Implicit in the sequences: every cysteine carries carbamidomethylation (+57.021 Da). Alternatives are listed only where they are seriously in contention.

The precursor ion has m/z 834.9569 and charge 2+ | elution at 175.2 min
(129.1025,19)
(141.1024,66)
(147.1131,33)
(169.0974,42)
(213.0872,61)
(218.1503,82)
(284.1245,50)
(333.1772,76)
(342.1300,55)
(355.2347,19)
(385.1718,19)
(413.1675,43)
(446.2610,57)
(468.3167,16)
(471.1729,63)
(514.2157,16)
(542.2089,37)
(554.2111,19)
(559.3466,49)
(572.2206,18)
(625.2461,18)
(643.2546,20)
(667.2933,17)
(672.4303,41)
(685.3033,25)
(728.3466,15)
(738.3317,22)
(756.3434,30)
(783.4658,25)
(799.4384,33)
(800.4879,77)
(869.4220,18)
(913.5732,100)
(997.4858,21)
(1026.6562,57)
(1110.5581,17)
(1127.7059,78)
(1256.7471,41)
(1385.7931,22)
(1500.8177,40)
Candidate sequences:
1. APDEETLIQLLIDAK: 0.99
Formula: C74H125N17O26
Calculated mass: 1667.8982 Da
Mass error: +0.6 ppm
Matched intensity: 97%
Backbone bonds with an ion: 14 of 14
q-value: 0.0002
From protein: Peptidyl-tRNA hydrolase 2, mitochondrial (PTRH2, E1BWS4)
Location: 112-126
Organism: Gallus gallus
Order taken from the database: none
Peak labels:
- 147.11: y_1
- 218.15: y_2
- 333.18: y_3
- 446.26: y_4
- 559.35: y_5
- 672.43: y_6
- 800.49: y_7
- 913.57: y_8
- 1026.66: y_9
- 1127.71: y_10
- 1256.75: y_11
- 1385.79: y_12
- 1500.82: y_13
- 799.44: y_14++
- 169.10: b_2
- 284.12: b_3
- 413.17: b_4
- 542.21: b_5
- 643.25: b_6
- 756.34: b_7
- 869.42: b_8
- 997.49: b_9
- 129.10: y_1-H2O
- 783.47: y_7-NH3
- 625.25: b_6-H2O
- 738.33: b_7-H2O
- 141.10: a_2
- 385.17: a_4
- 514.22: a_5
- 728.35: a_7
- 213.09: int(PD)
- 342.13: int(PDE)
- 355.23: int(LIQ)
- 468.32: int(LIQL)
- 471.17: int(PDEE)
- 572.22: int(PDEET)
- 685.30: int(PDEETL)

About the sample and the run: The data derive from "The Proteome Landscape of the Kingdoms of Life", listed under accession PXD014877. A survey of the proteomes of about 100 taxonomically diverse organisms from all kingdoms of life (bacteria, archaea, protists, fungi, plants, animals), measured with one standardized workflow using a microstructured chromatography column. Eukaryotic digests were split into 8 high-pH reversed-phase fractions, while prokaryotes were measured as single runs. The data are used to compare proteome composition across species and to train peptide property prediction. The sample: organism: Gallus gallus; fraction: high-pH fraction 7. Digested with trypsin. For these measurements the instrument was Q Exactive and fragmentation was done by HCD.